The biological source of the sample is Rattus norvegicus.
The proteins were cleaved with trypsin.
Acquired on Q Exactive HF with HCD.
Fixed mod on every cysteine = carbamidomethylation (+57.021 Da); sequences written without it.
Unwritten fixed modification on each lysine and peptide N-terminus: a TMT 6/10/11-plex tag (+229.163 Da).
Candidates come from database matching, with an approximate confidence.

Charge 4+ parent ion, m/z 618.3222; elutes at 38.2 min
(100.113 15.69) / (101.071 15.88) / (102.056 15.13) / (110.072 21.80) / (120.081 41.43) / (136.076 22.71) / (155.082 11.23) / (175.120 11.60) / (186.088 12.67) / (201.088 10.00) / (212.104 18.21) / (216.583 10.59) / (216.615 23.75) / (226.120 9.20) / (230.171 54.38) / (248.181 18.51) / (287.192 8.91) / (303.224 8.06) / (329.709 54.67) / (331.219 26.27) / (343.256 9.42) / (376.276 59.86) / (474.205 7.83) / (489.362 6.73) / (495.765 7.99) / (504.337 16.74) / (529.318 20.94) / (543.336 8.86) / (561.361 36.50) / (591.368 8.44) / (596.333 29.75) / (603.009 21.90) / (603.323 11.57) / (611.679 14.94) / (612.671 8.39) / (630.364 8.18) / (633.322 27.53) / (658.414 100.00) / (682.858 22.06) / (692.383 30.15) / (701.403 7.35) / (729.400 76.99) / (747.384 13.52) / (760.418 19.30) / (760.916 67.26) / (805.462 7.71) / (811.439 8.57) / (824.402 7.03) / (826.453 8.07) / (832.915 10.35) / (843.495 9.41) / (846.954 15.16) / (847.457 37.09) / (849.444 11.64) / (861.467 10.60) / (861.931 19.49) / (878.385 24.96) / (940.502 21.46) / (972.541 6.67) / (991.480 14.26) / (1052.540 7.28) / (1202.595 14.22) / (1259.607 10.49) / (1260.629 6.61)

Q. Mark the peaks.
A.
m/z 376.276: y1 +K
m/z 504.337: y2 +Q
m/z 561.361: y3 +G
m/z 658.414: y4 +P
m/z 329.709: y4^2
m/z 843.495: y6 +GQ
m/z 972.541: y7 +E
m/z 343.256: b1 +L
m/z 543.336: b3 +AE
m/z 729.400: b5 +DA
m/z 826.453: b6 +P
m/z 940.502: b7 +N
m/z 1202.595: b9 +FD
m/z 1259.607: b10 +G
m/z 701.403: a5
m/z 226.120: int. GPA
m/z 101.071: imm Q
m/z 102.056: imm E
m/z 120.081: imm F
m/z 230.171: cleaved tag

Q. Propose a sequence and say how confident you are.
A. LAEDAPNFDGPAAEGQPGQK
Match probability: 0.99

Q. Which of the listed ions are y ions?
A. y1, y2, y3, y4, y6 and y7.

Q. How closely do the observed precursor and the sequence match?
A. The calculated m/z is 618.3208, so the error is +2.2 ppm.

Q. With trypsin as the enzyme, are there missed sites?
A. None.